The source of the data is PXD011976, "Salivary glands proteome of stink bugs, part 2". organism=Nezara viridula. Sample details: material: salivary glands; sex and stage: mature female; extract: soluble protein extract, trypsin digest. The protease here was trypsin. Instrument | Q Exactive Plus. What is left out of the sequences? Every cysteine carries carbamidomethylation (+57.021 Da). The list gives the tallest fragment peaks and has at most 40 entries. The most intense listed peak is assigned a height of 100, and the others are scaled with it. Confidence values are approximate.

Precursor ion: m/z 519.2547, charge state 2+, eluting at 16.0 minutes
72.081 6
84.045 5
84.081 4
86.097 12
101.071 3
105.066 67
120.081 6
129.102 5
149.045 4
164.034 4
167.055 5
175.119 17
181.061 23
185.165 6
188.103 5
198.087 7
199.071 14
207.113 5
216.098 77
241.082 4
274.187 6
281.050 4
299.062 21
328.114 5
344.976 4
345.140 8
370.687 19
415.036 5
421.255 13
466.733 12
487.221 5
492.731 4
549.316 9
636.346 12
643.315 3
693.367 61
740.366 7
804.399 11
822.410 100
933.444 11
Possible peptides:
- SQEGSQFVR: 0.99
Chemical formula: C43H68N14O16
Precursor error: +1.0 ppm
Explained intensity: 65%
Cleavages seen: 7 of 8
Taxon: Nezara viridula
Fragment annotation: 175.12 y_1, 274.19 y_2, 421.26 y_3, 549.32 y_4, 636.35 y_5, 693.37 y_6, 822.41 y_7, 216.10 b_2, 345.14 b_3, 804.40 y_7-H2O, 933.44 y_8-NH3, 466.73 y_8-H2O^2, 198.09 b_2-H2O, 199.07 b_2-NH3, 328.11 b_3-NH3, 188.10 a_2, 72.08 imm. V, 84.05 imm. E-H2O, 101.07 imm. Q, 120.08 imm. F